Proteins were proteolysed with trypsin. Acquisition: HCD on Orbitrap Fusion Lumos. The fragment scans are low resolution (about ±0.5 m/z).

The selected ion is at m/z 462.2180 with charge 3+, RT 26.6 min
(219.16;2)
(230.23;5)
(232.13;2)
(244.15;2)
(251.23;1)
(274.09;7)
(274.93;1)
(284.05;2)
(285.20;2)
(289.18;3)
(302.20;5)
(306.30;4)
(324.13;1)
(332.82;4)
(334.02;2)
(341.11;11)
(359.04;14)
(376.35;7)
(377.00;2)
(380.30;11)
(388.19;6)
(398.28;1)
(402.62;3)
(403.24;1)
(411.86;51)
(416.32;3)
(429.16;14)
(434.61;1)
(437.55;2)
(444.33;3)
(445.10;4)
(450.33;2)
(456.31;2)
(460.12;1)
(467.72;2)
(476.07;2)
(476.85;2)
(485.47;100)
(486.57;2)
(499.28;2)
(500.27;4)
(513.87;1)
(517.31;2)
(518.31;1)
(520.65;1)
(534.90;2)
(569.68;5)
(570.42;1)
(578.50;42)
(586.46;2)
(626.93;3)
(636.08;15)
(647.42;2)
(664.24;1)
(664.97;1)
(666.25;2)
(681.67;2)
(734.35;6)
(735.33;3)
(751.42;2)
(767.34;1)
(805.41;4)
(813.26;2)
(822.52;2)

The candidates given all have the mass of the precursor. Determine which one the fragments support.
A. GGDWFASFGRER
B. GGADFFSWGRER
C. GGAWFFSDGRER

Pick A, GGDWFASFGRER. Counting the matched b and y ions gives 13 for A, 5 for B and 6 for C.

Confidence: 99%
Assignments: 517.31 y4, 376.35 y6^2, 822.52 y7, 411.86 y7^2, 485.47 y8^2, 578.50 y9^2, 636.08 y10^2, 230.23 b3, 416.32 b4, 500.27 y4-NH3, 380.30 y9-H2O^3 or y9-NH3^3